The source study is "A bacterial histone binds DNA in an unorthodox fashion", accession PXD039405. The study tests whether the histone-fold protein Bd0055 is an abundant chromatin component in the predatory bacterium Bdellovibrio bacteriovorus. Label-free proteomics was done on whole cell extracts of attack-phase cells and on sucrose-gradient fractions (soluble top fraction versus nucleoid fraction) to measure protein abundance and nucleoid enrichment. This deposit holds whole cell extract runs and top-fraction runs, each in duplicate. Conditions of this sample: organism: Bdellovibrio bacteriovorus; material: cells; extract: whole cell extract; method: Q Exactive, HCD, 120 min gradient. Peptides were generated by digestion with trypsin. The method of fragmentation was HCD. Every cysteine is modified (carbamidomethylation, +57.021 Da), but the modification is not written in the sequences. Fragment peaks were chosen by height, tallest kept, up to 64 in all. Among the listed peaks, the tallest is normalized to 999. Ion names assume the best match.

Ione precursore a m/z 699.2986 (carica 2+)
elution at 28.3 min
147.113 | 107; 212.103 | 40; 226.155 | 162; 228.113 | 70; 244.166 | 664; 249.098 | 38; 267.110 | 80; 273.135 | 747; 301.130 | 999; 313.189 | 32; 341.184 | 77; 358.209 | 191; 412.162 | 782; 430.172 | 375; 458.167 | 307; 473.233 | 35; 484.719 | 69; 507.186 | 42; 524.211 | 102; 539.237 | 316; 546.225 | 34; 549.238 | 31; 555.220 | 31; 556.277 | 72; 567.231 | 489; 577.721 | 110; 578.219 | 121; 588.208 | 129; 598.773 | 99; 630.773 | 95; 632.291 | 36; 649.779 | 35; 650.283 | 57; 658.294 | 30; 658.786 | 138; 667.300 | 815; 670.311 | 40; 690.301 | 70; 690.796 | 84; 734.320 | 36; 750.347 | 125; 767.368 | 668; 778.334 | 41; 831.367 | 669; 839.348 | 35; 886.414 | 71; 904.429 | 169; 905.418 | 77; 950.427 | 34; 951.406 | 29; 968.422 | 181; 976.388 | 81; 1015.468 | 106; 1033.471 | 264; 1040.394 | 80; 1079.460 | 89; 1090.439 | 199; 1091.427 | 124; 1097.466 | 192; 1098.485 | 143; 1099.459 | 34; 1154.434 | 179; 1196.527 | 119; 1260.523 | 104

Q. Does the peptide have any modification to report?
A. Yes, the peptide carries oxidation on M7.

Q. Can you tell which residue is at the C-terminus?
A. K, that is, lysine.

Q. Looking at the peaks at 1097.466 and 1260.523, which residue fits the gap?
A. Difference 163.057, in line with tyrosine (Y) (residue mass 163.063).

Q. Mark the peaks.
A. 147.11 [y1], 244.17 [y2], 358.21 [y3], 473.23 [y4], 734.32 [y6], 831.37 [y7], 968.42 [y8], 484.72 [y8++], 1097.47 [y9], 549.24 [y9++], 1260.52 [y10], 630.77 [y10++], 301.13 [b2], 430.17 [b3], 567.23 [b4], 778.33 [b6], 1040.39 [b8], 1154.43 [b9], 577.72 [b9++], 226.16 [y2-H2O], 341.18 [y3-NH3], 556.28 [y5-CH4SO], 767.37 [y7-CH4SO], 904.43 [y8-CH4SO], 950.43 [y8-H2O], 951.41 [y8-NH3], 1033.47 [y9-CH4SO], 1079.46 [y9-H2O], 1196.53 [y10-CH4SO], 598.77 [y10-CH4SO++], 412.16 [b3-H2O], 976.39 [b8-CH4SO], 1090.44 [b9-CH4SO], 273.14 [a2], 539.24 [a4], 667.30 [parent-CH4SO++], 690.30 [parent-H2O++], 212.10 [int(PN)], 249.10 [int(EH-H2O)], 267.11 [int(EH)], 588.21 [int(PNM(+15.99)DN)], 578.22 [b9++ 13C], 690.80 [parent-H2O++ 13C]

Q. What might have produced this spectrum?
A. HYEHPNM(+15.99)DNPK
Estimated confidence: 0.99

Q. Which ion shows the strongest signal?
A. At m/z 301.130 the ion is b2, which denotes the first 2 residues (HY), charge 1+.